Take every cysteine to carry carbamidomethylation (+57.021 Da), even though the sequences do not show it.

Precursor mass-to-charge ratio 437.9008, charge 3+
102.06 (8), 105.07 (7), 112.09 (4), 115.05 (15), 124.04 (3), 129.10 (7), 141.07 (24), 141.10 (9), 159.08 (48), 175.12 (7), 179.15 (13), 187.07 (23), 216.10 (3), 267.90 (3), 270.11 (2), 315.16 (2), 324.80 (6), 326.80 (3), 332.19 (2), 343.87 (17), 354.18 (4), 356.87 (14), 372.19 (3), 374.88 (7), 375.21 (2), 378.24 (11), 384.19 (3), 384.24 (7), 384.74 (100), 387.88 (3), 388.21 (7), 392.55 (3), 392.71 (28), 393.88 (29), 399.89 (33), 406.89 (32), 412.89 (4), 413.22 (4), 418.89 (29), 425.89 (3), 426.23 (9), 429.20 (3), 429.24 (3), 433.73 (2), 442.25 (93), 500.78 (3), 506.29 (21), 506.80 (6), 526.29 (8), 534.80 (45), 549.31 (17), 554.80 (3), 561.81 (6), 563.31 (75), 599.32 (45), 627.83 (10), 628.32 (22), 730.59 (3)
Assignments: y(1)+ +R (175.12), y(5)+ (628.32), y(6)++ +R (392.71), y(7)++ +V (442.25), y(8)++ +K[+114.0429] (563.31), y(9)++ +E (627.83), y(9)+++ (418.89), b(2)+ +GE (187.07), b(3)+ +K[+114.0429] (429.20), y(6)-NH3++ (384.19), y(7)-NH3++ (433.73), y(8)-NH3++ (554.80), a(2)+ (159.08), imm E (102.06), imm R-NH3 (112.09)
Best candidate: GEK[+114.0429]VRPNQNR (99%)
Modifications: a diglycine remnant of ubiquitin on K3; Monoisotopic mass: 1310.6803 Da; Intensity explained: 40%; Backbone bonds with an ion: 6 of 9; Protein: La-related protein 4B (Larp4b, Q6A0A2); Measured neutral mass: 1310.681 Da; Residues whose order the peaks leave open: P6-N9

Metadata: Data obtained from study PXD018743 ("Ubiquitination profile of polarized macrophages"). Sample source (organism): Mus musculus. The peptides result from digestion with trypsin. Instrument used: Q Exactive. Fragmentation used: HCD.